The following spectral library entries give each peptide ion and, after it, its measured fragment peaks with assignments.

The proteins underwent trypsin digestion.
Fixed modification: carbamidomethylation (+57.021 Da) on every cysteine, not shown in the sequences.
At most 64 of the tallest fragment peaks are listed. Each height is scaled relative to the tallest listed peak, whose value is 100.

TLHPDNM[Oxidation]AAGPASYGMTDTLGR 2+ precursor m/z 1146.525
175.119 3 y1
186.075 4
204.087 13
232.142 4 y2
235.119 5 HP internal
279.143 4
308.169 3
327.198 3
332.133 3
334.185 11 b3-H2O
352.197 100 b3
446.273 26 y4
552.244 3 b11-H2O²⁺
561.297 4 y5
564.276 5 b5
598.010 3
616.235 3 PDNM[Oxidation]AA internal
678.317 3 b6
761.366 3
850.406 10 y8
896.393 4 b8
903.420 3
938.921 13 y19-CH4SO²⁺
961.934 4 y19-H2O²⁺
962.901 3
967.429 14 b9
970.933 31 y19²⁺
971.420 23
998.449 13
1001.447 3
1007.452 17 y20-CH4SO²⁺
1013.475 5 y9
1014.498 3
1030.449 19 y20-H2O²⁺
1039.455 40 y20²⁺
1081.540 3
1100.504 13 y10
1101.528 3
1105.534 6
1106.008 10
1114.527 84 p-CH4SO²⁺
1115.506 31
1115.967 3
1124.520 4
1125.488 3
1137.516 15 p-H2O²⁺
1138.021 25 p-NH3²⁺
1138.505 11
1192.570 3
1268.580 18 y12
1325.619 40 y13
1396.651 17 y14
1467.682 16 y15
1550.723 4 y16-CH4SO
1728.766 14 y17
1876.846 43 y19-CH4SO
1877.821 28
1940.849 62 y19
Reliability: confident, 99%

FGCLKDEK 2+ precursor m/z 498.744
70.066 20
72.081 32
74.061 5
84.045 4 immonium E-H2O
84.081 61 immonium K-NH3
86.097 46 immonium L/I
101.071 9
102.055 5 immonium E
104.053 12
110.071 25
120.081 74 immonium F
129.066 4
129.102 100 y1-H2O
130.086 28 y1-NH3
133.043 12 immonium C(cam)
136.075 36
143.117 3
147.113 49 y1
157.096 3
157.132 4
171.112 9
173.092 4
173.128 11
175.119 32
177.102 5 a2
185.164 8
197.127 4
199.106 4
201.123 8
205.097 11 b2
213.159 3
216.134 4
219.148 8
226.119 4
235.563 3
240.132 5
244.165 4
248.159 4
250.118 11
258.144 37 y2-H2O
274.119 3 CL internal
276.155 27 y2
314.181 13
365.126 13 b3
391.181 4 y3
396.698 10 y6²⁺
419.224 9
425.209 11 y7²⁺
441.728 4
450.221 3
466.269 5
489.248 3
489.744 3
490.242 10
519.276 3 y4
625.330 4
626.308 8
627.354 9
703.319 5 b6-H2O
719.384 3
721.329 16 b6
751.315 3
792.389 5 y6
849.404 14 y7
Reliability: confident, 99%

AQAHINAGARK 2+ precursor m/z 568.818
84.081 45 immonium K-NH3
86.097 8 immonium L/I
89.071 22
101.071 6 immonium Q
102.056 7
110.071 41 immonium H
121.622 5
129.102 100 y1-H2O
129.112 6 immonium R
130.086 20 y1-NH3
132.077 5
147.113 36 y1
157.133 5
175.119 18
181.108 7 AH-CO internal
183.076 25 b2-NH3
200.103 67 b2
204.135 8
209.104 28 AH internal
218.148 16
226.119 6
251.148 7 HI internal
271.139 16 b3
302.297 7
369.705 16
380.205 26 a4
405.222 7
408.198 60 b4
431.272 9 y4
433.751 86 y8²⁺
469.269 67 y9²⁺
487.248 6 b10-NH3²⁺
488.259 16
493.286 8 a5
495.766 15 b10²⁺
496.258 9
502.305 21 y5
504.771 71
521.284 27 b5
522.281 6
524.786 18 y10-NH3²⁺
527.778 5
529.903 9
533.298 16 y10²⁺
536.284 8
536.778 7
537.782 20
551.298 9
551.798 16
559.288 9
559.786 22
560.309 31 p-NH3²⁺
563.300 6
563.630 7
601.341 15
616.352 87 y6
658.302 7
705.412 6
729.437 82 y7
738.374 6
762.375 5
809.435 6
866.501 36 y8
937.533 47 y9
Reliability: confident, 99%